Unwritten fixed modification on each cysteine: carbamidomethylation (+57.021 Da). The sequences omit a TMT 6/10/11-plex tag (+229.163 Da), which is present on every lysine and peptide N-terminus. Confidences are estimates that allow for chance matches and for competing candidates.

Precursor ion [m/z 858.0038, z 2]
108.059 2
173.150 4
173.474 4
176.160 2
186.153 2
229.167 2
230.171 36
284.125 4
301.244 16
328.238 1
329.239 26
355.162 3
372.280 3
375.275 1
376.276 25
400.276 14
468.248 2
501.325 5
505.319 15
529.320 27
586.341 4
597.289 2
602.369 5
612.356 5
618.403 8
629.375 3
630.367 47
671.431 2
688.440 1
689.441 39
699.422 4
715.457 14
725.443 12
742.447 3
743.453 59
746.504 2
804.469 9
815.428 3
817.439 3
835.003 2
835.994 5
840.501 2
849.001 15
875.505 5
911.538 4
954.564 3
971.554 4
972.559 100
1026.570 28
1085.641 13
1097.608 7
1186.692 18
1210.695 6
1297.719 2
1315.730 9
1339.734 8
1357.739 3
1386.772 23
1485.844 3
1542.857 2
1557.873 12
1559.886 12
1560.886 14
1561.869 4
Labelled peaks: 376.276: y1 +K; 505.319: y2 +E; 618.403: y3 +L; 689.441: y4 +A; 804.469: y5 +D; 875.505: y6 +A; 972.559: y7 +P; 1085.641: y8 +L; 1186.692: y9 +T; 1315.730: y10 +E; 1386.772: y11 +A; 329.239: b1 +V; 400.276: b2 +A; 529.320: b3 +E; 630.367: b4 +T; 743.453: b5 +L; 840.501: b6 +P; 911.538: b7 +A; 1026.570: b8 +D; 1097.608: b9 +A; 1210.695: b10 +L; 1339.734: b11 +E; 671.431: y4-18; 1297.719: y10-18; 612.356: b4-18; 725.443: b5-18; 301.244: a1; 372.280: a2; 501.325: a3; 602.369: a4; 715.457: a5; 849.001: prec-18^2; 284.125: int. PAD; 355.162: int. PADA; 468.248: int. PADAL; 597.289: int. PADALE; 230.171: cleaved tag
Interpretation: VAETLPADALEK
Reliability: high
Not ruled out: none found
Modified residues: only the fixed ones
Formula: C71[13C]8H133N15[15N]2O24
Error: +0.7 ppm
Matched intensity: 85%
Precursor neutral mass: 1713.993 Da

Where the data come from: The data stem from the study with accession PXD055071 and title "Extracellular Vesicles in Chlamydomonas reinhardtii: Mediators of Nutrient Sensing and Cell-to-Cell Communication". The sample analysed here came from Chlamydomonas reinhardtii. Recorded for this sample: material: extracellular vesicles from culture medium. Proteins were subjected to digestion with trypsin. MS/MS on Orbitrap Fusion, fragmentation by HCD.